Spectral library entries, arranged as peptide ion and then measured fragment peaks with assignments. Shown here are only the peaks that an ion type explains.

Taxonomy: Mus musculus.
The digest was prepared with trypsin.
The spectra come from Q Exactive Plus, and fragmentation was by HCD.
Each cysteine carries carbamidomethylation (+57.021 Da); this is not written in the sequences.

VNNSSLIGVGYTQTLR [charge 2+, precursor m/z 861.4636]
136.076, 4 imm Y
175.119, 12 y1
186.123, 4 a2
197.092, 3 b2-NH3
202.082, 4 NS internal
214.118, 11 b2
229.093, 6 NN internal
288.202, 2 y2
316.126, 4 NNS internal
328.160, 5 b3
389.250, 2 y3
415.194, 3 b4
484.210, 3 b5-H2O
517.308, 3 y4
597.296, 4 b6-H2O
598.280, 5 b6-NH3
618.356, 6 y5
711.372, 2 b7-NH3
781.416, 6 y6
838.439, 47 y7
937.509, 13 y8
977.503, 3 y9-NH3
994.529, 100 y9
1107.613, 47 y10
1220.698, 16 y11
1307.729, 16 y12
1394.760, 8 y13
1508.805, 5 y14
Confidence: secure

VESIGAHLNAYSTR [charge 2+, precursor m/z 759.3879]
110.071, 20 imm H
136.075, 26 imm Y
175.119, 30 y1
201.123, 31 a2
229.117, 39 b2
251.149, 4 HL internal
258.145, 8 SIG internal
266.124, 8 GAH internal
298.139, 27 b3-H2O
316.149, 38 b3
363.200, 12 y3
481.244, 39 y8++
526.258, 11 y4
597.298, 19 y5
601.814, 22 y11++
645.333, 42 y12++
666.353, 8 a7
694.350, 15 b7
700.844, 8 y13-H2O++
701.350, 10 y13-H2O++ M+1
709.855, 16 y13++
711.341, 54 y6
750.870, 12 parent-NH3++
824.423, 60 y7
961.482, 63 y8
1032.520, 18 y9
1072.512, 6 y10-NH3
1089.531, 100 y10
1289.650, 28 y12
Confidence: secure